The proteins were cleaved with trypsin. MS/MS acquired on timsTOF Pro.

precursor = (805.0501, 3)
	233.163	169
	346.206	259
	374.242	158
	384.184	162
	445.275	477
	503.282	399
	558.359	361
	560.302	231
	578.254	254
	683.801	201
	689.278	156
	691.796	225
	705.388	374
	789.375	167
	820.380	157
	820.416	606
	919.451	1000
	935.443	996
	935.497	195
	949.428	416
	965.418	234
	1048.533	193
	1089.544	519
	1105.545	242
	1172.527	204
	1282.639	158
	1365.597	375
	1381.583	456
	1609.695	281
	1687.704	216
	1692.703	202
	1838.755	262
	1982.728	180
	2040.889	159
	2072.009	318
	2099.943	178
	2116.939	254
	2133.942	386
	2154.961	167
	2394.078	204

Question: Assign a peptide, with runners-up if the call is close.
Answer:
#1 FIIEGMEETGSNGLDDM[Oxidation]IVAQK (prob. 99%)

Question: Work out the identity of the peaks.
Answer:
mz,ion
233.163,a2
346.206,y3
374.242,b3
445.275,y4
503.282,b4
558.359,y5
560.302,b5
705.388,y6
820.380,b7
820.416,y7
935.443,y8
949.428,b8
1048.533,y9
1105.545,y10
1365.597,b13
1838.755,b17-17